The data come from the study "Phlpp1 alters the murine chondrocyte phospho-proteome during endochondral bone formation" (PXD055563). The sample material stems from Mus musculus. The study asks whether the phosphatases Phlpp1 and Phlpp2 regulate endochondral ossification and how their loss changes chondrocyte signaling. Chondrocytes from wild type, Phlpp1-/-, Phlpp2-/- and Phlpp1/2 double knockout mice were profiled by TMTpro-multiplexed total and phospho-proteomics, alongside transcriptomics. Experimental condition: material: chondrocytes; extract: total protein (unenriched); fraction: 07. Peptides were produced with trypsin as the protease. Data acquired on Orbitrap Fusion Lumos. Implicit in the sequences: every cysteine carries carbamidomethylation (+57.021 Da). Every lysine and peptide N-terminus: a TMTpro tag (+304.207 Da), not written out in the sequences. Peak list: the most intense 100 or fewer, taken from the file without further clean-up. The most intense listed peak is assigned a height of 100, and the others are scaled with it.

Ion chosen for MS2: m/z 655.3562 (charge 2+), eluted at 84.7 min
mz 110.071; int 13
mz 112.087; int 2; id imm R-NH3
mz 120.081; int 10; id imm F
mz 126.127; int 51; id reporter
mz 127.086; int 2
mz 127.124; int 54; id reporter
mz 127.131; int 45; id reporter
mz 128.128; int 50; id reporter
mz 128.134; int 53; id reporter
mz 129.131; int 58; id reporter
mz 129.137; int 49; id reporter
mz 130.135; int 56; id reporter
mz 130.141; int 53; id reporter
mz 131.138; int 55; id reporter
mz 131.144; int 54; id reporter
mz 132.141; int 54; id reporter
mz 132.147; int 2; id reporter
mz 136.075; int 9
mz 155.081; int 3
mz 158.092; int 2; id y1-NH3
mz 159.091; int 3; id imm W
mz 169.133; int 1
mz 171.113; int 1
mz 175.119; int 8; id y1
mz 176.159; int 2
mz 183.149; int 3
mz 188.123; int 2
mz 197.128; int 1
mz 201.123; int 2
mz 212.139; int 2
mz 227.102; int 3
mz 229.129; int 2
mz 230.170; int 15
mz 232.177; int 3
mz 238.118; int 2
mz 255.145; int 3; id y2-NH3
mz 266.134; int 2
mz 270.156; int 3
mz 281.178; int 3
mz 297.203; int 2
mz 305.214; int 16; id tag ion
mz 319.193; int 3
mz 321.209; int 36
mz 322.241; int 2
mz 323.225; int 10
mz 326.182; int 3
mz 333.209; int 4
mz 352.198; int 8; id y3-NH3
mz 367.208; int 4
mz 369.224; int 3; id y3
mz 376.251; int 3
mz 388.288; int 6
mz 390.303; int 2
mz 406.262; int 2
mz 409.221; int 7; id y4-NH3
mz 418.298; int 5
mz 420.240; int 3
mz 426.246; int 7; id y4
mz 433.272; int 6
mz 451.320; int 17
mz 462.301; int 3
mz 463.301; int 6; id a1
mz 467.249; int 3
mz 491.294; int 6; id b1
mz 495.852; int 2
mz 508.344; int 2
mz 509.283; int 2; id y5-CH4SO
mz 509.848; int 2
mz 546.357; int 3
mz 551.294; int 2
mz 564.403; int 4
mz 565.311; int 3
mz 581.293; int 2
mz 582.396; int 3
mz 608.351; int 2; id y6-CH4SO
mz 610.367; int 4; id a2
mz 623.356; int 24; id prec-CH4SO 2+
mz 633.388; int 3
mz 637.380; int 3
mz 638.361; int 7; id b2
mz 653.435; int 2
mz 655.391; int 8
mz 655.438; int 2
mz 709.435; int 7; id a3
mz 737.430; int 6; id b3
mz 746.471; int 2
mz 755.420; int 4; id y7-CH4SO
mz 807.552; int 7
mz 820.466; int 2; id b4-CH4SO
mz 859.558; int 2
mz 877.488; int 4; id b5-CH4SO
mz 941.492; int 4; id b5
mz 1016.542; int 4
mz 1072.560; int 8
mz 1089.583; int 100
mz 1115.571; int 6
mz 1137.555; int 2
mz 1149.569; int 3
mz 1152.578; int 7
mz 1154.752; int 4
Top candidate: WFVM(ox)GPPR
Assignment confidence: 0.99
Other contenders: none found
Modifications: oxidation on M4 | Precursor error: +0.4 ppm | Intensity explained: 68% | Protein match: Bifunctional arginine demethylase and lysyl-hydroxylase JMJD6 (Jmjd6, Q9ERI5) | Location: 174-181 | Taxon: Mus musculus